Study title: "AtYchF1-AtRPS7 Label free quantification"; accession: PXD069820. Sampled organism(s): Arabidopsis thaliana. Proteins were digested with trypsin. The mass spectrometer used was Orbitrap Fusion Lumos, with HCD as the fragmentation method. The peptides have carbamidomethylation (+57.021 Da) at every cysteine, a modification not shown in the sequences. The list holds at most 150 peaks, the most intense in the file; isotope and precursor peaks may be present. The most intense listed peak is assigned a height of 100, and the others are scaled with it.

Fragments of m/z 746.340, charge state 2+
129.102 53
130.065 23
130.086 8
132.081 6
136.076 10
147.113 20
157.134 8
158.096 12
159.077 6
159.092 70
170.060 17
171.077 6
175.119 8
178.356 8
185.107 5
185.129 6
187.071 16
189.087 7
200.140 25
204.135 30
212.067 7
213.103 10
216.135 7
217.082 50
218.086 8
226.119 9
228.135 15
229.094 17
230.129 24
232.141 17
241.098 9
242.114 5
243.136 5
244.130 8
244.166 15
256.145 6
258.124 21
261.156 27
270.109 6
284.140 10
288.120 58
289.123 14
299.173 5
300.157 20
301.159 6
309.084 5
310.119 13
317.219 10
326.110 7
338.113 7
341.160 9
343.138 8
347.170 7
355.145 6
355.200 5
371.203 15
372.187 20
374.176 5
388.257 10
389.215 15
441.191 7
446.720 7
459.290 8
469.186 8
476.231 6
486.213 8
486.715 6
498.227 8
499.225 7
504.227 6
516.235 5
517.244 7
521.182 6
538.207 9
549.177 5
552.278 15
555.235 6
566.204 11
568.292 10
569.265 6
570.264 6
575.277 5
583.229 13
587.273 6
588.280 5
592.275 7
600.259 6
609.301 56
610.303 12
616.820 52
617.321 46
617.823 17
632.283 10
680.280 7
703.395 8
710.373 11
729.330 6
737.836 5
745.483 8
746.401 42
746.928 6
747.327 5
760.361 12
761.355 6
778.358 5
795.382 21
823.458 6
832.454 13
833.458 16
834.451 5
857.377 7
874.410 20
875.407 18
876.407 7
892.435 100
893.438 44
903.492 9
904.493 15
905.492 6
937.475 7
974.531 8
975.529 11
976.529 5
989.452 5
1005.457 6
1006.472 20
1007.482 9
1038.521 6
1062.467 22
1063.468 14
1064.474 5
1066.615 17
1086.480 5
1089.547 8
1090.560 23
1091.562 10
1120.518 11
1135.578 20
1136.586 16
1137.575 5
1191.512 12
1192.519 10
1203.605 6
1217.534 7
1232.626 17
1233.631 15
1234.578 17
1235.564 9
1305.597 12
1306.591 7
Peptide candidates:
* WANNNPWGYQNK, 99%
Mods: none
Formula: C68H90N20O19
Calculated monoisotopic mass: 1490.6691 Da
Cleavages seen: 11 of 11
Peak identities: 129.102: y1-18, 130.086: y1-17, 136.076: imm Y, 147.113: y1, 159.092: imm W, 230.129: a2, 244.130: y2-17, 258.124: b2, 261.156: y2, 341.160: int(PWG), 343.138: int(NNN), 355.145: b3-17, 371.203: y3-18, 372.187: y3-17, 389.215: y3, 446.720: y7^2, 469.186: b4-17, 486.213: b4, 504.227: int(PWGY), 552.278: y4, 583.229: b5-17, 592.275: y5-17, 600.259: b5, 609.301: y5, 610.303: y5 M+1, 632.283: int(PWGYQ), 680.280: b6-17, 737.836: p-17^2, 778.358: y6-17, 795.382: y6, 892.435: y7, 893.438: y7 M+1, 989.452: y8-17, 1006.472: y8, 1007.482: y8 M+1, 1120.518: y9, 1217.534: y10-17, 1305.597: y11, 1306.591: y11 M+1
Probable second peptide in the scan: TDALDAAGNTTAAIGK/2 at m/z 745.38, with 204.135: y2, 217.082: b2, 288.120: b3, 317.219: y3, 388.257: y4, 459.290: y5, 587.273: b6, 832.454: y9, 903.492: y10, 974.531: y11